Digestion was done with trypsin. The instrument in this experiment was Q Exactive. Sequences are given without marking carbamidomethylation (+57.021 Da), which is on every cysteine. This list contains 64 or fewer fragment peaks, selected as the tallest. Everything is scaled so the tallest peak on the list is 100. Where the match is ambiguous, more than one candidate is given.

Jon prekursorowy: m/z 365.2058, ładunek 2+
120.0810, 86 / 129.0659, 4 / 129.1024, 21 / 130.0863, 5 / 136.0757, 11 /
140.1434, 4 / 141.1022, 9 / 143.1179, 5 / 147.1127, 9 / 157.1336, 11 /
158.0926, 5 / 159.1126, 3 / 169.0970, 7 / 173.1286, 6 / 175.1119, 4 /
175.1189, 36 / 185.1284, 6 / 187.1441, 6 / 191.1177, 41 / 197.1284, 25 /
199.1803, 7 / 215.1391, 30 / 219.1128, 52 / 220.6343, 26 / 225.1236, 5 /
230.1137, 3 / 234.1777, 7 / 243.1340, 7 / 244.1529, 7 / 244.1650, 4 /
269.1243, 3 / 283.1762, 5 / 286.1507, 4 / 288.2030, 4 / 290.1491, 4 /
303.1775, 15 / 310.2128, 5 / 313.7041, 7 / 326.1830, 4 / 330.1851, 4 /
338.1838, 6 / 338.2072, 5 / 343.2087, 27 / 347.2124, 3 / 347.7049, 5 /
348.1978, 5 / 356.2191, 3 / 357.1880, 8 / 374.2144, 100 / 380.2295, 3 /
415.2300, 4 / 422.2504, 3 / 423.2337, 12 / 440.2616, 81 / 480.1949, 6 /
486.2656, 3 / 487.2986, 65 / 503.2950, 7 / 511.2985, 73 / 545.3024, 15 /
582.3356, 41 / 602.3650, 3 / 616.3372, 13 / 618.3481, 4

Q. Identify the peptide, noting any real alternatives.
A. FAAPPAR - 98%

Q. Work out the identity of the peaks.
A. {"y1": 175.1189, "y3": 343.2087, "y4": 440.2616, "y4 2+": 220.6343, "y5": 511.2985, "y6": 582.3356, "b2": 219.1128, "b3": 290.1491, "y1-NH3": 158.0926, "y3-NH3": 326.1830, "y4-H2O": 422.2504, "y4-NH3": 423.2337, "a2": 191.1177, "internal AP-CO": 141.1022, "internal AP": 169.0970, "Imm-F": 120.0810}

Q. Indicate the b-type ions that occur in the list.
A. b2 and b3.

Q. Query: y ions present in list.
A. y1, y3, y4, y5 and y6.

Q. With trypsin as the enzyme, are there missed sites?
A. None.